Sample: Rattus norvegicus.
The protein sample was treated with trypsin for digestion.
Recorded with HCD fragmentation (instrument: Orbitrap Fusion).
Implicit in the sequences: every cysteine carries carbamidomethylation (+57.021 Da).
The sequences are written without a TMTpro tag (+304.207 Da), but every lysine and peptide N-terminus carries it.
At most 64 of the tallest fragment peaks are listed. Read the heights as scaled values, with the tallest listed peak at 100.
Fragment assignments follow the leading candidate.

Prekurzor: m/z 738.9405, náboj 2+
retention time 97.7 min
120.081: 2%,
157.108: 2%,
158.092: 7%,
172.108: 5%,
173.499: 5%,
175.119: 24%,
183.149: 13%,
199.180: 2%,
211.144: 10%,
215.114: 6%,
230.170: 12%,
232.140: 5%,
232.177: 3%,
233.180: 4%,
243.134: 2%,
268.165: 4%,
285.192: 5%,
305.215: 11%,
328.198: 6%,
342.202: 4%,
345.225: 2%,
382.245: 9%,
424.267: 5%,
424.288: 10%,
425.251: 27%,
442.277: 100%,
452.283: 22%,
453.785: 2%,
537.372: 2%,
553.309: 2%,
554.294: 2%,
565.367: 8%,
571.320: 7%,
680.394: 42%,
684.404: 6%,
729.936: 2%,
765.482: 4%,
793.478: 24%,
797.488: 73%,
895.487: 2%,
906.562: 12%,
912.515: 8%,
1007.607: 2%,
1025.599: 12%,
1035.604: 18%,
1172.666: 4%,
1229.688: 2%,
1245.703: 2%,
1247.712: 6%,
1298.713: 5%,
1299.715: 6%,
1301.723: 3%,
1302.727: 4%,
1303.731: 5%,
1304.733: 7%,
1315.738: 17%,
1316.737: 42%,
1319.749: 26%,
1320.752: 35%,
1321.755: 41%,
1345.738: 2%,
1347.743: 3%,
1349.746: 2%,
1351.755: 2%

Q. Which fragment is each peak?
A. 120.081 [imm. F], 157.108 [y1-18], 158.092 [y1-17], 175.119 [y1], 183.149 [internal PL-28], 211.144 [internal PL], 215.114 [y2-17], 232.140 [y2], 243.134 [internal LE], 268.165 [internal PLG], 305.215 [intact tag], 328.198 [y3-17], 342.202 [internal LDL], 345.225 [y3], 424.267 [y4-18], 424.288 [a1], 425.251 [y4-17], 442.277 [y4], 452.283 [b1], 537.372 [a2], 553.309 [y5-18], 554.294 [y5-17], 565.367 [b2], 571.320 [y5], 680.394 [b3], 684.404 [y6], 729.936 [prec-18^2], 765.482 [a4], 793.478 [b4], 797.488 [y7], 895.487 [y8-17], 906.562 [b5], 912.515 [y8], 1007.607 [a6], 1025.599 [y9], 1035.604 [b6]

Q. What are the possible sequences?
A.
1. FLDLLEPLGR: 0.99

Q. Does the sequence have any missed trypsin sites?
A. Missed sites: 0.

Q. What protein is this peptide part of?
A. Spectrin beta chain (LOC314251, A6HCB4), residues 1470 to 1479 (shared; other genes: 1).

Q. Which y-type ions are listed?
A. y1, y2, y3, y4, y5, y6, y7, y8 and y9.

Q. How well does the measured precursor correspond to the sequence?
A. Referenced to the computed m/z of 738.9409, the error is -0.5 ppm.